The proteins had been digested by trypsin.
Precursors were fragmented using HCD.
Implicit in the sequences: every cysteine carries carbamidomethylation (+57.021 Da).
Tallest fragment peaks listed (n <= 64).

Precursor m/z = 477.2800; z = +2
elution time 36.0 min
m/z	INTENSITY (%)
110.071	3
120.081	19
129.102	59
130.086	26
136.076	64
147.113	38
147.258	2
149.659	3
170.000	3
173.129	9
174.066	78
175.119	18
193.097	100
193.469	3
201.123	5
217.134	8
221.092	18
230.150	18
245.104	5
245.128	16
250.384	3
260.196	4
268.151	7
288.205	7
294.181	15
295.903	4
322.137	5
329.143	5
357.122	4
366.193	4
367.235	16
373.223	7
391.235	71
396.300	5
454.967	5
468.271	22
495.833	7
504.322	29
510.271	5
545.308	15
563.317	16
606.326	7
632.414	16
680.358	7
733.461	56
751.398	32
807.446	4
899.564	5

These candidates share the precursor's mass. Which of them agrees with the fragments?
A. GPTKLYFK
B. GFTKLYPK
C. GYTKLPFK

C; GYTKLPFK. Series b and y, matched ions: 3 for A, 2 for B and 11 for C.

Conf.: highly likely
Labelled peaks:
m/z 120.081: imm F
m/z 129.102: y1-18
m/z 130.086: y1-17
m/z 136.076: imm Y
m/z 147.113: y1
m/z 193.097: a2
m/z 217.134: int PF-28
m/z 221.092: b2
m/z 230.150: int TK
m/z 245.128: int PF
m/z 294.181: y2
m/z 322.137: b3
m/z 367.235: y6^2
m/z 373.223: y3-18
m/z 391.235: y3
m/z 468.271: parent-18^2
m/z 504.322: y4
m/z 545.308: b5-18
m/z 563.317: b5
m/z 632.414: y5
m/z 733.461: y6
m/z 807.446: b7